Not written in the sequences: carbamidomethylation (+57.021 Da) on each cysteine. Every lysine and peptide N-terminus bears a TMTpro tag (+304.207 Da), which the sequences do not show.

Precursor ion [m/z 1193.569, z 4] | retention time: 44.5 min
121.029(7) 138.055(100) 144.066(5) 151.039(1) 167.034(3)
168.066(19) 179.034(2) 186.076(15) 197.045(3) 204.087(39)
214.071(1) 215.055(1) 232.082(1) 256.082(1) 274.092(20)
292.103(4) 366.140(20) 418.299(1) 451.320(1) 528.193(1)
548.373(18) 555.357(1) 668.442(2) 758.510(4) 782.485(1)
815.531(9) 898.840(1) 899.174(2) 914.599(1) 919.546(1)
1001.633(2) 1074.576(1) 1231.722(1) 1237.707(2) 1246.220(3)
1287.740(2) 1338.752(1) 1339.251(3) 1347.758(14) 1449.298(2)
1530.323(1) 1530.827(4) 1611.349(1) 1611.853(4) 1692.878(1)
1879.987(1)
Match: LHINHNN[+2278.8092]LTESVGPLPK at M+1
How sure: 0.90
Mods: an N-glycan of composition HexNAc5Hex6NeuAc1 on N7; Monoisotopic mass: 4769.2296 Da; Explained intensity: 90%; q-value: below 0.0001; Source protein: Lumican (LUM, P51884); Residues: 121-137; Protein's organism: Homo sapiens; Observed mass: 4770.247 Da (M+1 peak)
Fragment assignments: {"138.055": "oxonium HexNAc fragment", "144.066": "oxonium HexNAc fragment", "168.066": "oxonium HexNAc-2H2O", "186.076": "oxonium HexNAc-H2O", "204.087": "oxonium HexNAc", "274.092": "oxonium NeuAc-H2O", "292.103": "oxonium NeuAc", "366.140": "oxonium HexHexNAc", "418.299": "b1", "451.320": "y1", "528.193": "oxonium Hex2HexNAc", "548.373": "y2", "555.357": "b2", "668.442": "b3", "758.510": "y4", "782.485": "b4", "815.531": "y5", "898.840": "Y1+++", "899.174": "Y1+++ 13C", "914.599": "y6", "919.546": "b5", "1001.633": "y7", "1074.576": "Y4+++", "1231.722": "y9", "1246.220": "Y0++", "1347.758": "Y1++", "1449.298": "Y2++", "1530.323": "Y3++", "1530.827": "Y3++ 13C", "1611.349": "Y4++", "1611.853": "Y4++ 13C"}

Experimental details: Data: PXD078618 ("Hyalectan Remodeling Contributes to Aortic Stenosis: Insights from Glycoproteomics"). The sample is from Homo sapiens. Conditions of this sample: material: aortic valve leaflet; extract: guanidine HCl extract, glycopeptide enriched (HILIC-Z); multiplexed groups: control valve, noncalcified and calcified regions of diseased valve, pooled reference. The digestion used trypsin. Recorded with HCD fragmentation (instrument: Orbitrap Ascend).